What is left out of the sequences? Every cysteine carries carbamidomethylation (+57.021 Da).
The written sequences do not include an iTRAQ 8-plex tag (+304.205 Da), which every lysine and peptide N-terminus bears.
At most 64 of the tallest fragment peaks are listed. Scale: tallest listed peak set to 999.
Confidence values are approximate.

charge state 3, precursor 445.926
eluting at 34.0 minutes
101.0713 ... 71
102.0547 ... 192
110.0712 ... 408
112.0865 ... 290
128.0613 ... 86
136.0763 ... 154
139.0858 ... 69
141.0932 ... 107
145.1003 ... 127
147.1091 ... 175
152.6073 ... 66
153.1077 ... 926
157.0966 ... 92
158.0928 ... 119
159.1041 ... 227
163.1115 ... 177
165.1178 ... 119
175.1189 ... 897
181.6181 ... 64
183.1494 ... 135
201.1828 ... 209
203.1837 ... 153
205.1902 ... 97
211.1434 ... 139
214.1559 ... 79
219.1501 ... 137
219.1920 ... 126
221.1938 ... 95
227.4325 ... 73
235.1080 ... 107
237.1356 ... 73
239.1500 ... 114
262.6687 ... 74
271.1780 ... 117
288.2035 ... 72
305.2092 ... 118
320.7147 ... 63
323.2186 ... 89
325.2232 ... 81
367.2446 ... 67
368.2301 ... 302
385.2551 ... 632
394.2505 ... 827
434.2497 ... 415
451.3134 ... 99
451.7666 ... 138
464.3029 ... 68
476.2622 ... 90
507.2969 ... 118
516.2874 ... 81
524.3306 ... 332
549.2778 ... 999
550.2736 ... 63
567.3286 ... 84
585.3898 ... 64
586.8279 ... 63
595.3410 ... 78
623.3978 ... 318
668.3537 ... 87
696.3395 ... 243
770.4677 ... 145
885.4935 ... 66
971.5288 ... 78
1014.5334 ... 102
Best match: EDFVRPLR
Match confidence: confident
PTMs: only the fixed ones
Assigned peaks:
imm E	102.0547
imm R-NH3	112.0865
y1-NH3	158.0928
y1	175.1189
int PL-CO	183.1494
int PL	211.1434
y4-NH3++	262.6687
y4++	271.1780
y2	288.2035
cleaved tag	305.2092
y5++	320.7147
y3-H2O	367.2446
y3-NH3	368.2301
y3	385.2551
y6++	394.2505
b1	434.2497
y7++	451.7666
b5++	476.2622
y4-NH3	524.3306
b2	549.2778
y5-NH3	623.3978
a3	668.3537
b3	696.3395
y6-NH3	770.4677
y7-NH3	885.4935

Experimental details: Species: Capra hircus. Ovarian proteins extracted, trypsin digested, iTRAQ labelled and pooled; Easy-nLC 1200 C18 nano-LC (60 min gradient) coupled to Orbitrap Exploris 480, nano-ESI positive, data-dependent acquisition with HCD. Protease for the digest: trypsin.